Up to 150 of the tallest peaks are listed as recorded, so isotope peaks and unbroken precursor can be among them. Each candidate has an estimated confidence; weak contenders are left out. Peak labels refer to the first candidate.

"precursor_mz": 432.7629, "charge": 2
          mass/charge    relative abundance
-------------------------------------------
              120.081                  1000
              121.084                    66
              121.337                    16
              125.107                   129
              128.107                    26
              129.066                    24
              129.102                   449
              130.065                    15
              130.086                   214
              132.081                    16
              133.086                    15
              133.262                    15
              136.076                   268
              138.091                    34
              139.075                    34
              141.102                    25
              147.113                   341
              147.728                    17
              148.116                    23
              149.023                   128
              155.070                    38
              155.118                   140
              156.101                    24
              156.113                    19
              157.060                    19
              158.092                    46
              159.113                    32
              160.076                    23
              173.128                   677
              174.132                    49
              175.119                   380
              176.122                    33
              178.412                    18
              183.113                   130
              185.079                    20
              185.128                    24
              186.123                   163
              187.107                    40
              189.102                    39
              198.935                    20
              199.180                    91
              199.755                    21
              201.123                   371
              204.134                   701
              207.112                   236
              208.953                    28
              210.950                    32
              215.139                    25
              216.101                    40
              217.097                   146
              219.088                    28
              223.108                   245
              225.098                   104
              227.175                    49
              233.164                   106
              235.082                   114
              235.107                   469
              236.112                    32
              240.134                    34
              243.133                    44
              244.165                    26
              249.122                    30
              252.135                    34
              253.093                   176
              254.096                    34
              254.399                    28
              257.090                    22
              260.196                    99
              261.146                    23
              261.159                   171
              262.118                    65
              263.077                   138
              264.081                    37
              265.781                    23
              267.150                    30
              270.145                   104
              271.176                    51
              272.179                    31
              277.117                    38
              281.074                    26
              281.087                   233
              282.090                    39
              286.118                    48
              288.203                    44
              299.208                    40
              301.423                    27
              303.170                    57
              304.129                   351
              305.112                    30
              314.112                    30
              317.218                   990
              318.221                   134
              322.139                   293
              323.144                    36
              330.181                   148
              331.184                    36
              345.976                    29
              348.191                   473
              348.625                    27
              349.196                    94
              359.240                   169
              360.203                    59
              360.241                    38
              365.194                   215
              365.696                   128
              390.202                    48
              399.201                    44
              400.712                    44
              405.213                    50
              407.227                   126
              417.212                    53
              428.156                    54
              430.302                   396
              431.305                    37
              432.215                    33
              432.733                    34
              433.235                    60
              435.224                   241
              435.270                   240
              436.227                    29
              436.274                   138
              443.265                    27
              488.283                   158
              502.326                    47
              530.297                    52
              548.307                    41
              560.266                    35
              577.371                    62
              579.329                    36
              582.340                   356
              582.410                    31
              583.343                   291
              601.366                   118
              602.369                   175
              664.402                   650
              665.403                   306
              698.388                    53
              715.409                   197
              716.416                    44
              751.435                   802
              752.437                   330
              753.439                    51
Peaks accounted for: 147.113 -> y1 +K, 204.134 -> y2 +G, 317.218 -> y3 +L, 430.302 -> y4 +I, 577.371 -> y5 +F, 664.402 -> y6 +S, 751.435 -> y7 +S, 201.123 -> b2 +LS, 435.224 -> b4 +SF, 548.307 -> b5 +I, 129.102 -> y1-H2O, 130.086 -> y1-NH3, 186.123 -> y2-H2O, 187.107 -> y2-NH3, 299.208 -> y3-H2O, 183.113 -> b2-H2O, 270.145 -> b3-H2O, 417.212 -> b4-H2O, 530.297 -> b5-H2O, 173.128 -> a2, 407.227 -> a4, 199.180 -> IL-CO internal, 207.112 -> SF-CO internal, 217.097 -> SF-H2O internal, 227.175 -> IL internal, 233.164 -> FI-CO internal, 235.107 -> SF internal, 261.159 -> FI internal, 304.129 -> SSF-H2O internal, 322.139 -> SSF internal, 330.181 -> SFI-H2O internal, 348.191 -> SFI internal, 120.081 -> imm. F, 121.084 -> imm. F isotope, 148.116 -> y1 isotope, 174.132 -> a2 isotope, 236.112 -> SF internal isotope, 318.221 -> y3 isotope, 323.144 -> SSF internal isotope, 331.184 -> SFI-H2O internal isotope, 349.196 -> SFI internal isotope, 431.305 -> y4 isotope, 436.227 -> b4 isotope, 665.403 -> y6 isotope, 752.437 -> y7 isotope, 753.439 -> y7 2nd isotope
Top candidate: LSSFILGK - 99%
Error: -0.5 ppm
Intensity explained: 63%
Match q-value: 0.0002
From protein: ERAD-associated E3 ubiquitin-protein ligase DOA10 (SSM4, P40318)
Protein positions: 824-831
Observed mass: 863.511 Da
Likely interfering peptide: FNIEALR (2+, m/z 431.74): 175.119 -> y1, 262.118 -> b2, 288.203 -> y2, 359.240 -> y3, 488.283 -> y4, 601.366 -> y5, 715.409 -> y6

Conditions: The sample under study is from Saccharomyces cerevisiae. Sample details: strain: BY4742 derivative; material: purified oligosaccharyltransferase complex; genotype: OST3 complex only (ost6 deletion, OST3 overexpression, OST4-1D4 tag); extract: tryptic peptides, EndoH deglycosylated. The peptides come from proteins digested with trypsin. Spectra were acquired by HCD fragmentation; the instrument was Q Exactive.